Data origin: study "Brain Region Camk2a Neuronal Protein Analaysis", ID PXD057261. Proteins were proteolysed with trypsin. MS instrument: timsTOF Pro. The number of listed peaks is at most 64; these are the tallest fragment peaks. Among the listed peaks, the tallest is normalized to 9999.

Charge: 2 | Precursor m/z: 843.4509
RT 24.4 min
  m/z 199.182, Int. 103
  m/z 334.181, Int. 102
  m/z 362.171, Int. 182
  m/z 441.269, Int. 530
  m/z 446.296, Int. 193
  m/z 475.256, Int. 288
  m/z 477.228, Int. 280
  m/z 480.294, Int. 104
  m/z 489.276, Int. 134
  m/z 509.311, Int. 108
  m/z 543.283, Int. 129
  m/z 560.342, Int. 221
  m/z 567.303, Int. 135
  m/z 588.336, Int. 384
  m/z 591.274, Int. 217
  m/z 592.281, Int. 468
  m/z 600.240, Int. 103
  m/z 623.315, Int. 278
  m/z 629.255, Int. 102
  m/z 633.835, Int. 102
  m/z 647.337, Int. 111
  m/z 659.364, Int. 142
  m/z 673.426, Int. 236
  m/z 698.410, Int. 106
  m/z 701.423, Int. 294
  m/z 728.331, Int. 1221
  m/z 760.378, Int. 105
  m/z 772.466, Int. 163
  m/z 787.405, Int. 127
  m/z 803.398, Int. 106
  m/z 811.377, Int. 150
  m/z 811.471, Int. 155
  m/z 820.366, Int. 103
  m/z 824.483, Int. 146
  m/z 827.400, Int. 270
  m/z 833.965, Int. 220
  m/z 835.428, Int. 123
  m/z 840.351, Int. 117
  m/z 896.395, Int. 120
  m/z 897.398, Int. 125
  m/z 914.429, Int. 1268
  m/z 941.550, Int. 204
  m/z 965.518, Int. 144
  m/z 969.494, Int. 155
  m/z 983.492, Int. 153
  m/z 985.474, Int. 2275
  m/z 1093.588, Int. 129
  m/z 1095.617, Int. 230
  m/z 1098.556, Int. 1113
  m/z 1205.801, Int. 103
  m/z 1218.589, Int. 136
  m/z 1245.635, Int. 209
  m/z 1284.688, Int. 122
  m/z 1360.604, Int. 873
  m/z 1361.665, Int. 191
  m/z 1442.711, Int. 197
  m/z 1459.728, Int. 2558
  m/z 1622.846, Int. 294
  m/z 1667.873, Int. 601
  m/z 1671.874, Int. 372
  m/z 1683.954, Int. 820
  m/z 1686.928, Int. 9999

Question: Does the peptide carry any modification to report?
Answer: No reportable modification.

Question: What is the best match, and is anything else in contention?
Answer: LIVDFLASVHNTDNK
Confidence in the match: confident

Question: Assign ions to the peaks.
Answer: 199.182 = a2+ | 362.171 = VDF internal | 441.269 = b4+ | 475.256 = IVDF internal | 477.228 = y4+ | 560.342 = a5+ | 588.336 = b5+ | 591.274 = y5+ | 623.315 = y11++ | 647.337 = b12-NH3++ | 673.426 = a6+ | 701.423 = b6+ | 728.331 = y6+ | 772.466 = b7+ | 827.400 = y7+ | 897.398 = y8-NH3+ | 914.429 = y8+ | 985.474 = y9+ | 1095.617 = b10+ | 1098.556 = y10+ | 1245.635 = y11+ | 1442.711 = y13-NH3+ | 1459.728 = y13+